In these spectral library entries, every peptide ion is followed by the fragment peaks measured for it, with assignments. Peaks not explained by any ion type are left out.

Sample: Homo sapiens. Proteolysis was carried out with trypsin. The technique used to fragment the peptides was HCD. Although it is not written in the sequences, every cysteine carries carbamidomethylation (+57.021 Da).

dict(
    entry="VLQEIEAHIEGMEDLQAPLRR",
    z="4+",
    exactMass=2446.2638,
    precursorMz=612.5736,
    mass_to_charge=[1054.036, 990.008, 989.512, 932.965, 868.448, 832.927, 783.404, 764.398, 746.044, 745.710, 707.856, 703.022, 660.341, 660.007, 643.336, 579.634, 579.297, 555.621, 427.272, 371.191, 213.159, 185.164, 175.118, 110.071, 104.053, 102.055, 101.071],
    h=[11, 20, 15, 27, 31, 27, 12, 35, 15, 10, 33, 24, 22, 15, 23, 18, 14, 18, 39, 10, 27, 100, 13, 32, 32, 9, 34],
    assignment=["y18^2", "y17^2 13C", "y17^2", "y16^2", "y15^2", "y14^2", "y20^3", "y13^2", "y19^3 13C", "y19^3", "y12^2", "y18^3", "y17^3 13C", "y17^3", "y11^2", "y15^3 13C", "y15^3", "y14^3", "y7^2", "internal LQE", "b2", "a2", "y1", "H immonium", "M immonium", "E immonium", "Q immonium"]
)
How sure: secure